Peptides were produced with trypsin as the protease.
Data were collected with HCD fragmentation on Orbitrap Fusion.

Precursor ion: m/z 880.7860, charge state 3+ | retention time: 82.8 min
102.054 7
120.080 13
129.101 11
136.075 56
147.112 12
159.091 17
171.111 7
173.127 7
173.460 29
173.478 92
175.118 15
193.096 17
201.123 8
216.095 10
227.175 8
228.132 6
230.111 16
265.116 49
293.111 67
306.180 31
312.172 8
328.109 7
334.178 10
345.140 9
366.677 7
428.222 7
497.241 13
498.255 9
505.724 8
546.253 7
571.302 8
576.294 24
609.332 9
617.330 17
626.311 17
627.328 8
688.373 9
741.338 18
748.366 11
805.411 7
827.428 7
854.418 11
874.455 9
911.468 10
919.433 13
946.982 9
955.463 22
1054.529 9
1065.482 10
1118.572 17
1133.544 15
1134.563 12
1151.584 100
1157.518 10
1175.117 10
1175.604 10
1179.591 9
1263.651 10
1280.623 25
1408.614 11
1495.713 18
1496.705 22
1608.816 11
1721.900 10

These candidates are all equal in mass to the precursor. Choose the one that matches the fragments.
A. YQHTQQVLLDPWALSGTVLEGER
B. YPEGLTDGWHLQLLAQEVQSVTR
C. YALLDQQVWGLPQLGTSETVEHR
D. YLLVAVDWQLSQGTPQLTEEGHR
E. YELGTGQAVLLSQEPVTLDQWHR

YELGTGQAVLLSQEPVTLDQWHR, labeled E. How many b and y ions match? 2 for A, 2 for B, 3 for C, 2 for D and 16 for E.

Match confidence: 0.99
Peak labels: y1 at 175.12, y2 at 312.17, y3 at 498.26, y4 at 626.31, y5 at 741.34, y6 at 854.42, y7 at 955.46, y8 at 1054.53, y9 at 1151.58, y9 2+ at 576.29, y10 at 1280.62, y12 at 1495.71, y12 2+ at 748.37, y13 at 1608.82, y14 at 1721.90, b2 at 293.11, b9 at 919.43, y9-NH3 at 1134.56, b5-H2O at 546.25, a2 at 265.12, internal LG at 171.11, internal LS-CO at 173.13, internal LS at 201.12, internal SQ at 216.10, internal LL at 227.18, internal SQE at 345.14, E immonium at 102.05, Y immonium at 136.08, W immonium at 159.09, y12 isotope at 1496.71